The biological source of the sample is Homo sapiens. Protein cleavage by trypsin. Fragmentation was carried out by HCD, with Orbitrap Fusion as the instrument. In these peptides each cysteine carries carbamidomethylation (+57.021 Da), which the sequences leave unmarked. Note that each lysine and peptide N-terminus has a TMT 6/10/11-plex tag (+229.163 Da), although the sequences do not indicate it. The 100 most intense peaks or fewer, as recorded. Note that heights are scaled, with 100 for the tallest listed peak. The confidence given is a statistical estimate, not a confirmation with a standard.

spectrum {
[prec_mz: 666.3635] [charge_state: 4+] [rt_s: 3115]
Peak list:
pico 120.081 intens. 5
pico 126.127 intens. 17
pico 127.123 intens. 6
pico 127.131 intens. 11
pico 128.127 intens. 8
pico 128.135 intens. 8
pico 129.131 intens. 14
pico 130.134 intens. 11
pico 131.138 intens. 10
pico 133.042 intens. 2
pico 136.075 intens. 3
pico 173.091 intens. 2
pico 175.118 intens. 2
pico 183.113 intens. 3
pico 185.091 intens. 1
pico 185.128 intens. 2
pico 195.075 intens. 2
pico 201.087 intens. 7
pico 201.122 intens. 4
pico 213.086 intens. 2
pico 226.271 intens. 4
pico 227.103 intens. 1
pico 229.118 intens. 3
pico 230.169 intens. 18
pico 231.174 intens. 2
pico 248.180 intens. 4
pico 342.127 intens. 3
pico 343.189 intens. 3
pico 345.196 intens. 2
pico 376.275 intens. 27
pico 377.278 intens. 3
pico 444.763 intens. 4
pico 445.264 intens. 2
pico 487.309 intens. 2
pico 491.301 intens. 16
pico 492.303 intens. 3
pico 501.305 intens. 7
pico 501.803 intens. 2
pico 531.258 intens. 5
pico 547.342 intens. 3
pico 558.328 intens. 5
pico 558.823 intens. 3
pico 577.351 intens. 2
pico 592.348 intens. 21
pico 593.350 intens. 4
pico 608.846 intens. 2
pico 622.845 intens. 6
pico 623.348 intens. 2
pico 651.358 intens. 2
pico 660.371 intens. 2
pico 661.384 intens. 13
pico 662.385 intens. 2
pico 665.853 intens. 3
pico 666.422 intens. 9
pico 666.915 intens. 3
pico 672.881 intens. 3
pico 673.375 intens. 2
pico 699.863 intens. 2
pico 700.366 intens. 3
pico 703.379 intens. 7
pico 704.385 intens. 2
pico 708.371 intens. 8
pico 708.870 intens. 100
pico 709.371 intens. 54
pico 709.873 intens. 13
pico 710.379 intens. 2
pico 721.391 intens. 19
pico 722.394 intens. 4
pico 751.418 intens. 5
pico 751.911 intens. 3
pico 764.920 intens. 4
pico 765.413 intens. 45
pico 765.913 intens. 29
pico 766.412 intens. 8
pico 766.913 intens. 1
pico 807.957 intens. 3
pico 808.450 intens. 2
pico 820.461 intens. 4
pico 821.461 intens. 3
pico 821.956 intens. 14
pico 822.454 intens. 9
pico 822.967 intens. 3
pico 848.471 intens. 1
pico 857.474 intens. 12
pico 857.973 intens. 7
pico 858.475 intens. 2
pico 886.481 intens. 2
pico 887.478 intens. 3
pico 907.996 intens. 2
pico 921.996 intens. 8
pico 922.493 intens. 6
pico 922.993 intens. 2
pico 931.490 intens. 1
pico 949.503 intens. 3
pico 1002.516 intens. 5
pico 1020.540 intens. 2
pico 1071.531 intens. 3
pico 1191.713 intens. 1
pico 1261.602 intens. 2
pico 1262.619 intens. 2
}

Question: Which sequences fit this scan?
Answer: EGDKINEGDLIAEVETDK (99%)

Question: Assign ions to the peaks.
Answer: y1 376.275 | y2 491.301 | y3 592.348 | y4 721.391 | y5 820.461 | y6 949.503 | y7 1020.540 | b3 531.258 | b4++ 444.763 | b5++ 501.305 | b6++ 558.328 | b7++ 622.845 | b8++ 651.358 | b9++ 708.870 | b10++ 765.413 | b11++ 821.956 | b12++ 857.474 | b13++ 921.996 | y4-H2O 703.379 | y6-H2O 931.490 | b9-H2O++ 699.863 | b9-NH3++ 700.366 | b12-H2O++ 848.471 | int(AE-CO) 173.091 | int(IA) 185.128 | int(AE) 201.087 | int(DL-CO) 201.122 | int(DL) 229.118 | cleaved tag 230.169 | reporter ion 126.127 | reporter ion 127.123 | reporter ion 127.131 | reporter ion 128.127 | reporter ion 128.135 | reporter ion 129.131 | reporter ion 130.134 | reporter ion 131.138 | cleaved tag iso1 231.174 | y1 iso1 377.278 | b4++ iso1 445.264 | y2 iso1 492.303 | b5++ iso1 501.803 | y3 iso1 593.350 | b7++ iso1 623.348 | y4-H2O iso1 704.385 | b9++ iso1 709.371 | b9++ iso2 709.873 | b9++ iso3 710.379 | y4 iso1 722.394 | b10++ iso1 765.913 | b10++ iso2 766.412 | b10++ iso3 766.913 | y5 iso1 821.461 | b11++ iso1 822.454 | b12++ iso1 857.973 | b12++ iso2 858.475 | b13++ iso1 922.493 | b13++ iso2 922.993

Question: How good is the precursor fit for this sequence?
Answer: Theoretical m/z = 666.3652, thus error = -2.6 ppm.

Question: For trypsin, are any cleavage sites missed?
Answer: 1, C-terminal to K4.

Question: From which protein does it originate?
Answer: Dihydrolipoyllysine-residue acetyltransferase component of pyruvate dehydrogenase complex, mitochondrial (DLAT, P10515), residues 115 to 132.

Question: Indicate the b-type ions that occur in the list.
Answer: b3, b4, b5, b6, b7, b8, b9, b10, b11, b12 and b13.